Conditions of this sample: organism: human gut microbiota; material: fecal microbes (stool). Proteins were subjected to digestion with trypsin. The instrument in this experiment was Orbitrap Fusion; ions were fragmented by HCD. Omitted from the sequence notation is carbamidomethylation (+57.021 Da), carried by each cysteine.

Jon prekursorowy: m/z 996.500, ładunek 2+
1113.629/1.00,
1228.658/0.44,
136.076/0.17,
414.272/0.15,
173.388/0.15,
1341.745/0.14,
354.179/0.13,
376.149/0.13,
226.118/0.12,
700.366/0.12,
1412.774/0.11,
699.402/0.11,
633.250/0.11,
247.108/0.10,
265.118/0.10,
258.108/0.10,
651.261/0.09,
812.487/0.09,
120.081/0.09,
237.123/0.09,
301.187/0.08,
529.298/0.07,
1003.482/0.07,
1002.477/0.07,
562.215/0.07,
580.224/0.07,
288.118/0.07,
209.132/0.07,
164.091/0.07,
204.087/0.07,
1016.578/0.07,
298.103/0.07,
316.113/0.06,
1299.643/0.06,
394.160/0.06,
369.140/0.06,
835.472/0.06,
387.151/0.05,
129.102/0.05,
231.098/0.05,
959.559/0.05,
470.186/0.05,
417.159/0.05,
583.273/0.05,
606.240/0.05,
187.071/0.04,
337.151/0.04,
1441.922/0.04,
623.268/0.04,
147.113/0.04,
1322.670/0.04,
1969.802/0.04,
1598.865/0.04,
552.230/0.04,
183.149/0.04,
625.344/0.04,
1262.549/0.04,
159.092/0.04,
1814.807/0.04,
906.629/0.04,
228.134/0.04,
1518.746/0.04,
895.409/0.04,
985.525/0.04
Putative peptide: YTEGEAIDPGFLGLDIGPK
Match confidence: very high, 99%
PTMs: none
Elemental formula: C91H138N20O30
Calculated monoisotopic mass: 1990.9888 Da
Bond coverage: 14 of 18
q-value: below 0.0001
Explained peaks:
120.081,immonium F
129.102,y(1)-H2O
136.076,immonium Y
147.113,y(1)
187.071,internal EG
231.098,internal TE
237.123,a(2)
247.108,b(2)-H2O
258.108,internal GEA
265.118,b(2)
288.118,internal TEG
298.103,internal EGE-H2O
301.187,y(3)
316.113,internal EGE
376.149,b(3)-H2O
387.151,internal EGEA
394.160,b(3)
414.272,y(4)
417.159,internal TEGE
529.298,y(5)
552.230,a(5)
562.215,b(5)-H2O
580.224,b(5)
623.268,a(6)
633.250,b(6)-H2O
651.261,b(6)
699.402,y(7)
812.487,y(8)
959.559,y(9)
1016.578,y(10)
1113.629,y(11)
1228.658,y(12)
1341.745,y(13)
1412.774,y(14)